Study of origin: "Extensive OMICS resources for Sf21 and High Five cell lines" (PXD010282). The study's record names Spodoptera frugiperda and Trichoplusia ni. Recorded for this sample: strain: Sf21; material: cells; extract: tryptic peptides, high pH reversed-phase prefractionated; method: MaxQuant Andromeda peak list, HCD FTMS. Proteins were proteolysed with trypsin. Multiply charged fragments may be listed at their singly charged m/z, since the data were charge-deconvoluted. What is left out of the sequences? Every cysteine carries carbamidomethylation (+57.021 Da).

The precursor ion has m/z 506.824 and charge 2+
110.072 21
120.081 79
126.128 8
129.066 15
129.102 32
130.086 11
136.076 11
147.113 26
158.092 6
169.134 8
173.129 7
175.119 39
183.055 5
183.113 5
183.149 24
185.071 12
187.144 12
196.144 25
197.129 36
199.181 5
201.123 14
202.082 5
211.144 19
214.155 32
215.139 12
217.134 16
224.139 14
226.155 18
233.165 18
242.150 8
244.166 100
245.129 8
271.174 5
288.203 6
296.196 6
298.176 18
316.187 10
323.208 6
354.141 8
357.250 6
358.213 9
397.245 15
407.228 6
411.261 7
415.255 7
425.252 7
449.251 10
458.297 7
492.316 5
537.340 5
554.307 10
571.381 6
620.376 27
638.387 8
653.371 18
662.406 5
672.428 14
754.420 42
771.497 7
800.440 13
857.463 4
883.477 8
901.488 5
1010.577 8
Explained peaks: 147.11 -> y1; 244.17 -> y2; 357.25 -> y3; 458.30 -> y4; 571.38 -> y5; 672.43 -> y6; 771.50 -> y7; 242.15 -> b2; 129.10 -> y1-H2O; 130.09 -> y1-NH3; 226.16 -> y2-H2O; 224.14 -> b2-H2O; 323.21 -> b3-H2O; 537.34 -> b5-H2O; 638.39 -> b6-H2O; 214.16 -> a2; 298.18 -> TLT-H2O internal; 316.19 -> TLT internal; 415.26 -> VTLT internal
What it could be:
1) QIVTLTIPK 99%
Molecular formula: C47H85N11O13
Calculated mass: 1011.6328 Da
Bonds covered: 7 of 8
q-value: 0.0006
Measured neutral mass: 1011.633 Da
Stretches of unproven order: Q1-I2